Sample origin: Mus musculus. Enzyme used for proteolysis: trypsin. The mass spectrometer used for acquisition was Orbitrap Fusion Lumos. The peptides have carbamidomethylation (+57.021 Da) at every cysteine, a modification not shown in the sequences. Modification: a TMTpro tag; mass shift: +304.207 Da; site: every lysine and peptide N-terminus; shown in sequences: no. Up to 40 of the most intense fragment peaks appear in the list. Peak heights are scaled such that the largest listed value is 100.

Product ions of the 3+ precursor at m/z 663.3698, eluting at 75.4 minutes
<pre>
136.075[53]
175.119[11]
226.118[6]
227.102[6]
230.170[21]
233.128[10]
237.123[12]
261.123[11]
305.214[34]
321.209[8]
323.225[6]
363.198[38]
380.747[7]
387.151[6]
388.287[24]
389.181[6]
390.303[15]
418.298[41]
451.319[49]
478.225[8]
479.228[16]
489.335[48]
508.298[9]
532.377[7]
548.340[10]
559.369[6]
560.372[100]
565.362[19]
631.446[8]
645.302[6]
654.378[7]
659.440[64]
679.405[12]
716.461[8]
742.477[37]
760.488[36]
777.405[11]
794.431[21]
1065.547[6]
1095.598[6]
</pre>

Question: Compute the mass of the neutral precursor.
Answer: That works out to 1987.088 Da: (m/z − 1.00728) × 3.

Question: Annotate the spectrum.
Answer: 136.075 is imm Y, 305.214 is intact tag, 387.151 is internal N[Deamidated]GVD, 390.303 is a1, 418.298 is b1, 451.319 is y1, 489.335 is b2, 532.377 is a3, 548.340 is y2-NH3, 560.372 is b3, 565.362 is y2, 631.446 is a4, 659.440 is b4, 679.405 is y3, 742.477 is b5-H2O, 760.488 is b5, 777.405 is y4-NH3, 794.431 is y4, 1065.547 is y7, 1095.598 is b8

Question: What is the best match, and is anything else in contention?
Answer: LAAVTYN[Deamidated]GVDNNK
Reliability: high

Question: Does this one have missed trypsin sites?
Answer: There are none.

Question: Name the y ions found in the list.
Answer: y1, y2, y3, y4 and y7.

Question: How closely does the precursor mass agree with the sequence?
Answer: The m/z should be 663.3697 in theory, so the error is +0.2 ppm.